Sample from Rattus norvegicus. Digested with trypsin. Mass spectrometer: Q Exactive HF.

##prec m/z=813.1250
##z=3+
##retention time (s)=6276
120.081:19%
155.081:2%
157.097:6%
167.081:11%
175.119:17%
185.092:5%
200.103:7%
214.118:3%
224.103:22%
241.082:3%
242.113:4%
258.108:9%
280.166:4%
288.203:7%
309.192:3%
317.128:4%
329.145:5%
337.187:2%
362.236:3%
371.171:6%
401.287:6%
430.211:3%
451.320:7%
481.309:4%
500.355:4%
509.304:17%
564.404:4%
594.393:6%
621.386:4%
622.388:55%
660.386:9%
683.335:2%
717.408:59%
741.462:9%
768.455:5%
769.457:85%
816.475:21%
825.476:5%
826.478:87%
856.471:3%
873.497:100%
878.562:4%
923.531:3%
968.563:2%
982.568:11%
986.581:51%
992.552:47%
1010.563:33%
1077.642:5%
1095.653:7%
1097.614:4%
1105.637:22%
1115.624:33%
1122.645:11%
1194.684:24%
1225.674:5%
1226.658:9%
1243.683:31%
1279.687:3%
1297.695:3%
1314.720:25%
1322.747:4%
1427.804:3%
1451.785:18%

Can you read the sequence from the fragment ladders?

The precursor sits at m/z 813.1250 with charge 3+, so the neutral mass is 2436.353 Da.

Starting from water plus a proton (19.018), the y series reads from the C-terminus:
y1 175.119: +156.101 = R
y2 288.203: +113.084 = L/I
y3 401.287: +113.084 = L/I
y4 500.355: +99.068 = V
y5 660.386: +160.031 = C(+57.02)
y6 717.408: +57.022 = G
y7 816.475: +99.067 = V
y8 873.497: +57.022 = G
y9 986.581: +113.084 = L/I
y10 1115.624: +129.043 = E
y11 1243.683: +128.059 = Q
y12 1314.720: +71.037 = A
y13 1427.804: +113.084 = L/I
Whole peptide (MH+) minus the last y ion: 1009.56 = an unread stretch

b ladder, starting at 1.007 for a proton, read from the N-terminus:
b1 362.236: +361.229 = G with the terminal +304.21
b2 509.304: +147.068 = F
b3 622.388: +113.084 = L/I
b4 769.457: +147.069 = F
b5 826.478: +57.021 = G
b6 923.531: +97.053 = P
b7 1010.563: +87.032 = S
b9 1194.684: +184.121 = a mass that would fit A + L/I
b10 1322.747: +128.063 = Q
b11 1451.785: +129.038 = E

So the match is [TMTpro]-GFLFGPSLAQELGVGC[Carbamidomethyl]VLIR, and its mass works out to 2436.352 Da. Note that the steps do not separate L from I.

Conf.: 99%
Peaks accounted for: [(873.497, "y8+"), (826.478, "b5+"), (769.457, "b4+"), (717.408, "y6+"), (622.388, "b3+"), (986.581, "y9+"), (992.552, "b7-H2O+"), (1115.624, "y10+"), (1010.563, "b7+"), (1243.683, "y11+"), (1314.720, "y12+"), (1194.684, "b9+"), (1105.637, "b8-H2O+"), (224.103, "int GPS-H2O"), (816.475, "y7+"), (120.081, "immonium F"), (1451.785, "b11+"), (509.304, "b2+"), (175.119, "y1+"), (982.568, "a7+"), (167.081, "int PS-H2O"), (741.462, "a4+"), (1226.658, "y11-NH3+"), (660.386, "y5+"), (258.108, "int QE"), (288.203, "y2+"), (200.103, "int AQ"), (157.097, "int GV"), (401.287, "y3+"), (594.393, "a3+"), (329.145, "int AQE"), (1225.674, "y11-H2O+"), (185.092, "int PS"), (242.113, "int GPS"), (500.355, "y4+"), (1097.614, "y10-H2O+"), (1322.747, "b10+"), (317.128, "int VGC[Carbamidomethyl]"), (481.309, "a2+"), (362.236, "b1+"), (1427.804, "y13+"), (923.531, "b6+"), (1297.695, "y12-NH3+"), (214.118, "int GVG"), (856.471, "y8-NH3+"), (430.211, "int GC[Carbamidomethyl]VL"), (155.081, "int GP")]